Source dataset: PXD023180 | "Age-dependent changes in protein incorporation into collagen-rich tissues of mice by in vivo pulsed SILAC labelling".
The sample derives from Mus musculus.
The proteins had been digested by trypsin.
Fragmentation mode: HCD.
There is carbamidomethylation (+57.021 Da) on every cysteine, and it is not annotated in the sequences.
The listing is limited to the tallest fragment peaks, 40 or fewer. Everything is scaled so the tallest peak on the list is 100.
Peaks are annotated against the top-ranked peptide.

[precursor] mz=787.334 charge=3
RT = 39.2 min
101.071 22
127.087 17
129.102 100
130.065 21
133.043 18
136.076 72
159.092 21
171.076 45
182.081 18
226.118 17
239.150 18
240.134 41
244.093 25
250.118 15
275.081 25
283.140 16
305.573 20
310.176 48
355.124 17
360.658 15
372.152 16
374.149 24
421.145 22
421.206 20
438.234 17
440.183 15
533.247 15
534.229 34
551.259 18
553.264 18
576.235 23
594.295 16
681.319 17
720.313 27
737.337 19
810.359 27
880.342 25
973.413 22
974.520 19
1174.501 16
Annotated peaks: 101.071 [a_1], 133.043 [imm(C(cam))], 136.076 [imm(Y)], 159.092 [imm(W)], 182.081 [y_1], 244.093 [b_2], 310.176 [y_2], 360.658 [b_6-NH3 2+], 372.152 [QDQ internal], 421.145 [b_4-NH3], 421.206 [y_3-NH3], 438.234 [y_3], 440.183 [b_7-H2O 2+], 533.247 [b_5-H2O], 534.229 [b_5-NH3], 551.259 [b_5], 553.264 [y_4], 681.319 [y_5], 720.313 [b_6-NH3], 737.337 [b_6], 810.359 [y_6], 880.342 [b_7-NH3], 1174.501 [y_9]
Peptide candidates:
1. QDGHLWCSTTSNYEQDQKY: 0.99
Monoisotopic mass: 2358.9811 Da
Organism: Mus musculus
Peptide ends: one end was not made by the enzyme
Stretches of unproven order: Q1-D2, G3-L5, C7-T10, S11-Y13